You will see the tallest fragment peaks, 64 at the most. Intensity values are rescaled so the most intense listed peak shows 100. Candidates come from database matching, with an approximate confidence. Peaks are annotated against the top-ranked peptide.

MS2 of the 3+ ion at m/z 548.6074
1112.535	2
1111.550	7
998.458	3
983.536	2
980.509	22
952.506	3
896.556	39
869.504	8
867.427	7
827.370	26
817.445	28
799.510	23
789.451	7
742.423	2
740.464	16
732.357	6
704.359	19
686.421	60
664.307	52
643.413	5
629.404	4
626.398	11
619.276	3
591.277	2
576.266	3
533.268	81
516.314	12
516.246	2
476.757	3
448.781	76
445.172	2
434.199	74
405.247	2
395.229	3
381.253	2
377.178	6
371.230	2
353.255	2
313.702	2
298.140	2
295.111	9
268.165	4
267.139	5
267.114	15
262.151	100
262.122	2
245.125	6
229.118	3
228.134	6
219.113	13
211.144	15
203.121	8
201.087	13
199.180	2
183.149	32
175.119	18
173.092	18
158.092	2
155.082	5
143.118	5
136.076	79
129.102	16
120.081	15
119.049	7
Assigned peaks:
175.119  y1
262.151  y2
377.178  y3
434.199  y4
533.268  y5
267.139  y5 2+
664.307  y6
827.370  y7
371.230  b3
704.359  b6
817.445  b7
980.509  b8
1111.550  b9
158.092  y1-NH3
245.125  y2-NH3
516.246  y5-NH3
789.451  a7
267.114  YM-CO internal
295.111  YM internal
120.081  immonium F
136.076  immonium Y
Top hit: IKEEFGIYMVGDSR (prob. 0.99)
Modifications: none | Formula: C73H114N18O23S | Calculated mass: 1642.8025 Da | Error: -1.3 ppm | Explained intensity: 56% | Organism: Paracoccus denitrificans
Apparently also in the isolation window: AEPLGIEIVR, charge 2, m/z 548.82; its peaks: b2 201.087, b3 298.140, y4 516.314, y6 686.421, y8 896.556

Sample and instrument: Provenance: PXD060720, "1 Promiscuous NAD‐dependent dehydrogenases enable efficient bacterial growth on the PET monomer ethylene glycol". The sample is from Paracoccus denitrificans SD1. Sample details: material: cells. Proteins were subjected to digestion with trypsin. MS2 spectra: HCD, acquired on Orbitrap Exploris 480.